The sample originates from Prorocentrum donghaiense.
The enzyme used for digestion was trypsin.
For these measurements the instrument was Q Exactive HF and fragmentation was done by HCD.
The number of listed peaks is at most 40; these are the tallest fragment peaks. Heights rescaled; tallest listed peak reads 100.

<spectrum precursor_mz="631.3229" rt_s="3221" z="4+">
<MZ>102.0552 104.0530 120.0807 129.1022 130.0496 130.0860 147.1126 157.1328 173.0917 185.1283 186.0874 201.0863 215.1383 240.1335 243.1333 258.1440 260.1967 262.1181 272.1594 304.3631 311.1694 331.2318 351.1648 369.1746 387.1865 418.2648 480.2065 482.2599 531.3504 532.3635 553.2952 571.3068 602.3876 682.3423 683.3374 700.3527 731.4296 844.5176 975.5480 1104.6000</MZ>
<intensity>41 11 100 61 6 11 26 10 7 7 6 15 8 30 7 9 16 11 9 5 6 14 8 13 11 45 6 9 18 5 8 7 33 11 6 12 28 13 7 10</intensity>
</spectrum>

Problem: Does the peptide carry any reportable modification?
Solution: No, nothing to report.

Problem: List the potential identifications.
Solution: EKELAEFNAEEKEMLEAISALK (99%)

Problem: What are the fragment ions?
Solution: {"y1": 147.11, "y2": 260.20, "y3": 331.23, "y4": 418.26, "y5": 531.35, "y6": 602.39, "y7": 731.43, "y8": 844.52, "y9": 975.55, "y10": 1104.60, "b2": 258.14, "b3": 387.19, "b5": 571.31, "b6": 700.35, "y1-H2O": 129.10, "y1-NH3": 130.09, "b2-H2O": 240.13, "b3-H2O": 369.17, "b4-H2O": 482.26, "b5-H2O": 553.30, "b6-H2O": 682.34, "a1": 102.06, "internal LA-CO": 157.13, "internal AE-CO": 173.09, "internal LA": 185.13, "internal NA": 186.09, "internal AE": 201.09, "internal EL-CO": 215.14, "internal EL": 243.13, "internal FN": 262.12, "internal AIS": 272.16, "imm. M": 104.05, "imm. F": 120.08}

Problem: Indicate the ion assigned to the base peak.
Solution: m/z 120.0807 = imm. F; the immonium ion of phenylalanine.

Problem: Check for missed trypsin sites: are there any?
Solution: 2 skipped, after K2 and K12.

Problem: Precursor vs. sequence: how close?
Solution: The m/z calculates to 631.3228, so the error is +0.1 ppm.

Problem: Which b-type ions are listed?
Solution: b2, b3, b5 and b6.